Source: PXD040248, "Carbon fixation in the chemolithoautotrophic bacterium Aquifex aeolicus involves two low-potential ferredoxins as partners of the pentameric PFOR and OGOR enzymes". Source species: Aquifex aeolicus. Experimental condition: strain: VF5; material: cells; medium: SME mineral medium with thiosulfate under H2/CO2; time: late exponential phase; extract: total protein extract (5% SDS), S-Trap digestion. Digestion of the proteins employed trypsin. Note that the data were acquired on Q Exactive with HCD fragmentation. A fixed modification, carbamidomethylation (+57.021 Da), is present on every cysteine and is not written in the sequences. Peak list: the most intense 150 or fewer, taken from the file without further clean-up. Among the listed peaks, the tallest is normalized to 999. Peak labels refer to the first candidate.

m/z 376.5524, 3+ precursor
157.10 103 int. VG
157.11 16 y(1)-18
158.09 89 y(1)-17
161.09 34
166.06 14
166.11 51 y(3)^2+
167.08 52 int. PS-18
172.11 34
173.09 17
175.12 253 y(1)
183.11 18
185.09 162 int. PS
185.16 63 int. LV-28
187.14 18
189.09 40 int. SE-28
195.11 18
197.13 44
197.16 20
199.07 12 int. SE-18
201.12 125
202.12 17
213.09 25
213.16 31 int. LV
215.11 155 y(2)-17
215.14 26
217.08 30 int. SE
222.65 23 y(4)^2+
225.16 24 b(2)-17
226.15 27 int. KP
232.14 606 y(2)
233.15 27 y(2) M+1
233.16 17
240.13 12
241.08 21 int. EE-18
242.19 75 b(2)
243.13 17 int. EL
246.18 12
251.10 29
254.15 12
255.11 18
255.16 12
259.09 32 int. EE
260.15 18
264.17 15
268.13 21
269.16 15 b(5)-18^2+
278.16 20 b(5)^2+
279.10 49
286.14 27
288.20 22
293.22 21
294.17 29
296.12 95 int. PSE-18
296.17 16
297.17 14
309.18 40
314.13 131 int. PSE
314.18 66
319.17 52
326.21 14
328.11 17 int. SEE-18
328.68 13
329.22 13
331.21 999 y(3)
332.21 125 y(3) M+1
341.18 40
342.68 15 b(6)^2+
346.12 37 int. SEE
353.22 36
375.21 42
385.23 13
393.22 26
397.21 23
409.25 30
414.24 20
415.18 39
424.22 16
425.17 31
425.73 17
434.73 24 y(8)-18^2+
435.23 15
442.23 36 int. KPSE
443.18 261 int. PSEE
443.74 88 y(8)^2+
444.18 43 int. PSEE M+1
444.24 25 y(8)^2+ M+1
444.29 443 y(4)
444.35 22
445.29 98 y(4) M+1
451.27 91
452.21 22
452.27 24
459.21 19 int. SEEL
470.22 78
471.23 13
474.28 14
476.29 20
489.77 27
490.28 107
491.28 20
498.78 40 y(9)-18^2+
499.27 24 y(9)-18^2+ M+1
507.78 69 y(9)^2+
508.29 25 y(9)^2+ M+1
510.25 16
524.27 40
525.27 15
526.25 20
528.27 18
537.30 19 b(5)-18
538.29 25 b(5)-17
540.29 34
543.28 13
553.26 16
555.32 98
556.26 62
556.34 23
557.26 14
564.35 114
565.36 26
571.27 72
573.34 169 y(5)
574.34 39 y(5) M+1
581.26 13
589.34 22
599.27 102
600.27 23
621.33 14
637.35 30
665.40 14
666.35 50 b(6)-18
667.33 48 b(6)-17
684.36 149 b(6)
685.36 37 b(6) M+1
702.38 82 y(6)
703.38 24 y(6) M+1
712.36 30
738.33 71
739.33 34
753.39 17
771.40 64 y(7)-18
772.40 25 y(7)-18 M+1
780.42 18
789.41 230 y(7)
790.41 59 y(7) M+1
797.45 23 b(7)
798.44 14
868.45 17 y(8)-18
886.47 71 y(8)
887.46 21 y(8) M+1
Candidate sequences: {"LKPSEELVGR": "very high"}
Chemical formula: C49H86N14O16 | Precursor error: +0.7 ppm | Intensity explained: 68% | Bond coverage: 9 of 9 | Taxon: Aquifex aeolicus | Observed mass: 1126.635 Da | Residues whose order the peaks leave open: none